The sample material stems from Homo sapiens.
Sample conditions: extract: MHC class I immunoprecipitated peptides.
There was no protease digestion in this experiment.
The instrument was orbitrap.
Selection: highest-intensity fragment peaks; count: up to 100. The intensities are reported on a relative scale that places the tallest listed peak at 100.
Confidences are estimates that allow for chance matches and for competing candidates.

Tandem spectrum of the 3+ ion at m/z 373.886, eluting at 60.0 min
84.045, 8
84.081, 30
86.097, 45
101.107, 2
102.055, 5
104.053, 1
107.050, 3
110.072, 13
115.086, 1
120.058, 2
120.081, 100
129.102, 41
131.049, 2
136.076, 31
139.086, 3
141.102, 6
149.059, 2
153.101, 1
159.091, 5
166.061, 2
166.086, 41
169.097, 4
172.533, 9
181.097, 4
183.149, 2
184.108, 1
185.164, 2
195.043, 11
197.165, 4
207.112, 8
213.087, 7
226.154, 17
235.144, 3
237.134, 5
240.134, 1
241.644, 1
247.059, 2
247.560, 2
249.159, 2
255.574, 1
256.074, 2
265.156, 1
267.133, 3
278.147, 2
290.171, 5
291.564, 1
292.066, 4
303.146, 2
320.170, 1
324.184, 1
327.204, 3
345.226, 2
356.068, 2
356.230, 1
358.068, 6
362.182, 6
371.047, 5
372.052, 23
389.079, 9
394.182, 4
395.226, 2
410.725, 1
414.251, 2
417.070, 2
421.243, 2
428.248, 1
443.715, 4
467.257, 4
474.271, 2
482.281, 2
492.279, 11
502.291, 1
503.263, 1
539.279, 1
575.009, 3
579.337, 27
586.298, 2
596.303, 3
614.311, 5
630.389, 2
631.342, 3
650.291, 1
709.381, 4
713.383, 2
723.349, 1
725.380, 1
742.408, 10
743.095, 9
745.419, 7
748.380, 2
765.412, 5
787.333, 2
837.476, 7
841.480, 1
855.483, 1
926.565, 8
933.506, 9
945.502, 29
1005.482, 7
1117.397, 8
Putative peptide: KINEEKIVF 99%
Molecular formula: C52H86N12O15
Theoretical neutral mass: 1118.6336 Da
Matched intensity: 37%
Bond coverage: 5 of 8
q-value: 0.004
Organism: Homo sapiens
Precursor neutral mass: 1118.636 Da
Stretches of unproven order: K1-N3
Identified fragments: 84.045 imm E-H2O; 84.081 imm K-NH3; 86.097 imm L/I; 101.107 a1; 102.055 imm E; 120.081 imm F; 166.086 y1; 265.156 y2; 356.230 b3; 428.248 b7^2+; 467.257 b4-H2O; 596.303 b5-H2O; 614.311 b5; 725.380 b6-NH3; 742.408 b6; 837.476 b7-H2O; 855.483 b7